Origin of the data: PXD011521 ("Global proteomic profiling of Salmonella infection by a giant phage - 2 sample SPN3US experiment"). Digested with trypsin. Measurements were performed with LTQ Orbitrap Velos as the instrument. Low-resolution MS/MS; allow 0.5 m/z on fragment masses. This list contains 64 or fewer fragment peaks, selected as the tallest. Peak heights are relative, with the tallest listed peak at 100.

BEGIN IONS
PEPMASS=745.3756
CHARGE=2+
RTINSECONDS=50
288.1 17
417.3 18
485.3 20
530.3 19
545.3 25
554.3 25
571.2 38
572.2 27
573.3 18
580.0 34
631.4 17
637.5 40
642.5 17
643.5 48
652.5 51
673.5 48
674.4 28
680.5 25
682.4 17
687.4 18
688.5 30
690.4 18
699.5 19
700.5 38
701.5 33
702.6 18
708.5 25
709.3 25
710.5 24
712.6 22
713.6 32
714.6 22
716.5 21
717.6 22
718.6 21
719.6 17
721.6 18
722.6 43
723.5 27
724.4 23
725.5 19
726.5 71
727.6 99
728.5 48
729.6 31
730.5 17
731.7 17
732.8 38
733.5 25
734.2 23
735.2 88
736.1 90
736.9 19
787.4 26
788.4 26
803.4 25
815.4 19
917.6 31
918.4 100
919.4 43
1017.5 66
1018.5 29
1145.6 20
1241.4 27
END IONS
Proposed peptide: SVGTQVDDGTLELR (firm)
Formula: C61H104N18O25 | Calculated mass: 1488.7420 Da | Matched intensity: 28% | Backbone bonds with an ion: 10 of 13 | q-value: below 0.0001 | Precursor neutral mass: 1488.737 Da | Stretches of unproven order: S1-V2, G3-T4, L13-R14
Peaks accounted for: y2+ at 288.1 | y3+ at 417.3 | y4+ at 530.3 | y5+ at 631.4 | y6+ at 688.5 | y7+ at 803.4 | y8+ at 918.4 | y9+ at 1017.5 | y10+ at 1145.6 | y12++ at 652.5 | b7+ at 687.4 | b6-H2O+ at 554.3 | p-H2O++ at 736.1 | y8+ M+1 at 919.4 | y9+ M+1 at 1018.5